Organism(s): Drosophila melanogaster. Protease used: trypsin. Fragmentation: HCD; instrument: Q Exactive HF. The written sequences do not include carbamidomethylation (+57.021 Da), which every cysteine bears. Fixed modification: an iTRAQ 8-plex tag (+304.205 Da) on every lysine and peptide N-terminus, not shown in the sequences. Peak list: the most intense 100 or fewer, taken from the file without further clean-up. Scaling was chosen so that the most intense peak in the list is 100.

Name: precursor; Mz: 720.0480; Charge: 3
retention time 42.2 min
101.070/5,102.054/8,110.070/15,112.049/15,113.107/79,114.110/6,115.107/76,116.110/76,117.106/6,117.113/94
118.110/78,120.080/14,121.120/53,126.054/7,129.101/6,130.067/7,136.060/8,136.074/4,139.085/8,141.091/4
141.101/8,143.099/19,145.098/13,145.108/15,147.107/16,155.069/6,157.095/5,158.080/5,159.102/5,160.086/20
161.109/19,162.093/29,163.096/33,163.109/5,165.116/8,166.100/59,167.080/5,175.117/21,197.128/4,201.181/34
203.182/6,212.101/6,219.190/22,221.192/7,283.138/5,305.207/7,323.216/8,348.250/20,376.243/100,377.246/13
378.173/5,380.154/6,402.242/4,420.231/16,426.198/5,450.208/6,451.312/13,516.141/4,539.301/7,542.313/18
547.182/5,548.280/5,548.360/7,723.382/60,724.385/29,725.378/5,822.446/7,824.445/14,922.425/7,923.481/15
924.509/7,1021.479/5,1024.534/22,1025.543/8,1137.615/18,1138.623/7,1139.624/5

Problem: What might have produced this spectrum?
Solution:
- APS(ph)PNAVITTVPSHQVR	0.99

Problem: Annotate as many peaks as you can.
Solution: 101.070 Q immonium, 110.070 H immonium, 113.107 reporter, 114.110 reporter, 115.107 reporter, 116.110 reporter, 117.106 reporter, 117.113 reporter, 118.110 reporter, 121.120 reporter, 175.117 y1, 283.138 int. PNA, 305.207 tag ion, 348.250 a1, 376.243 b1, 377.246 b1 M+1, 402.242 y3, 450.208 int. PSHQ, 539.301 y4, 542.313 b3-H3PO4, 547.182 int. PS(ph)PNA, 723.382 y6, 724.385 y6 M+1, 822.446 y7, 824.445 b6-H3PO4, 922.425 b6, 923.481 y8, 1021.479 b7, 1024.534 y9, 1025.543 y9 M+1, 1137.615 y10, 1138.623 y10 M+1, 1139.624 y10 M+2